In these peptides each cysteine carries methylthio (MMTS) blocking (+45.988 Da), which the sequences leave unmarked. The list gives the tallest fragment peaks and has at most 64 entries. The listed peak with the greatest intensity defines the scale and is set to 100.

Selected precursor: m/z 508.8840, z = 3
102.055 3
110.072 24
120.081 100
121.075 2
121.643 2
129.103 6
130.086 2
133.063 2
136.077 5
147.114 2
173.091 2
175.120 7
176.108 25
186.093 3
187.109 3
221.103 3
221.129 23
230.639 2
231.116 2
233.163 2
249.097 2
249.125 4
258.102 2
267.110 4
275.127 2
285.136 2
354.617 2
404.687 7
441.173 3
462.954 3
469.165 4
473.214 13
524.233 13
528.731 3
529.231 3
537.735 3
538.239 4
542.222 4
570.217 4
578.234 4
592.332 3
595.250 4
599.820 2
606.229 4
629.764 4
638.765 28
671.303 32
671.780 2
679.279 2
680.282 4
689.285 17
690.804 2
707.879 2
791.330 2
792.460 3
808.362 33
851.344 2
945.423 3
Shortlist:
* FTSDEHHFSMMR - very high
Modified residues: none; Calculated mass: 1523.6286 Da; Share of listed intensity explained: 76%; Cleavages seen: 9 of 11; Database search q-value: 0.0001; Residues whose order the peaks leave open: S9-M11
Assignments:
* 120.08 = immonium F
* 808.36 = y6
* 671.30 = y5
* 638.77 = y10²⁺
* 110.07 = immonium H
* 221.13 = a2
* 689.29 = y11²⁺
* 524.23 = y4
* 473.21 = y7²⁺
* 175.12 = y1
* 404.69 = y6²⁺
* 538.24 = y8²⁺ 13C
* 267.11 = internal-EH
* 249.13 = b2
* 629.76 = y10-H2O²⁺
* 680.28 = y11-H2O²⁺
* 595.25 = y9²⁺
* 945.42 = y7
* 537.74 = y8²⁺
* 529.23 = y8-H2O²⁺ 13C
* 528.73 = y8-H2O²⁺
* 102.06 = immonium E
* 285.14 = internal-HF
* 275.13 = internal-HH
* 249.10 = internal-EH-H2O
* 231.12 = b2-H2O
* 791.33 = y6-NH3

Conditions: Origin (species): Saccharomyces cerevisiae. The study screens AMPylated (and phosphorylated) proteins in yeast mitochondria from wild-type cells and cells lacking the SelO-family AMPylase Fmp40. Percoll-purified mitochondria from both strains were analysed label-free, alongside Trx3-myc pull-downs from both backgrounds. A role for Atp16 serine 29 modification in ATP synthase coupling was then tested with point mutants. Conditions of this sample: material: mitochondria; method: Orbitrap Exploris 480, DDA positive mode. Digestion protease: trypsin.